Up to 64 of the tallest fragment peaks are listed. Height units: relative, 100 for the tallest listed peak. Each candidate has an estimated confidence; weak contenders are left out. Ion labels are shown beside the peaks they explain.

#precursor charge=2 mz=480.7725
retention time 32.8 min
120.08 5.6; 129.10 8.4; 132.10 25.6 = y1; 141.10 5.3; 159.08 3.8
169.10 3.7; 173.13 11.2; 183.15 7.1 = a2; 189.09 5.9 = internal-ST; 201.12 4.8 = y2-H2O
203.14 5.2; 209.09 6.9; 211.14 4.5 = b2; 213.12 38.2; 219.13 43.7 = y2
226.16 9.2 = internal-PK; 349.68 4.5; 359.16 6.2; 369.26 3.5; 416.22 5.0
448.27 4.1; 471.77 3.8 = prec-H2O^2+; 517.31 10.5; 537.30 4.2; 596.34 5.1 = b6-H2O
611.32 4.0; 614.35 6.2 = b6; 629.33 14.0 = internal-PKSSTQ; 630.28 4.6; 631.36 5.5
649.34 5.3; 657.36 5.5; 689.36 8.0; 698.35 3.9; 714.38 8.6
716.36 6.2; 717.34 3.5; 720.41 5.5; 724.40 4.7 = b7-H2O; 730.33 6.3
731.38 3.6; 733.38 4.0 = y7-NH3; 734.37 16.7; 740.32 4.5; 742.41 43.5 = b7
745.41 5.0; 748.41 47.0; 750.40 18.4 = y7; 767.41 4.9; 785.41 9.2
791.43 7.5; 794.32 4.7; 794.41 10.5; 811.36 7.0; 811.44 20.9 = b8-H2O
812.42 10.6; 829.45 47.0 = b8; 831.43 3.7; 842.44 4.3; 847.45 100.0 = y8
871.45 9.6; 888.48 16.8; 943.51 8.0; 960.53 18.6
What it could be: {"LPKSSTQSL": "99%"}
Chemical formula: C41H73N11O15 | Precursor mass error: +1.8 ppm | Share of listed intensity explained: 49% | Bond coverage: 5 of 8 | Source protein: WD repeat-containing protein 90 (WDR90, Q96KV7) | Species: Homo sapiens | Measured neutral mass: 959.530 Da

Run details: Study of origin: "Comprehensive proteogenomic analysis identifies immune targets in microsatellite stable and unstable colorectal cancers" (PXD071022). The biological material was derived from Homo sapiens. Experimental condition: material: primary tumor tissue (colon); clinical group: colorectal adenocarcinoma; extract: HLA class I peptides (W6/32 immunoprecipitation). The peptides were not produced by a protease digestion step. Run on Orbitrap Ascend.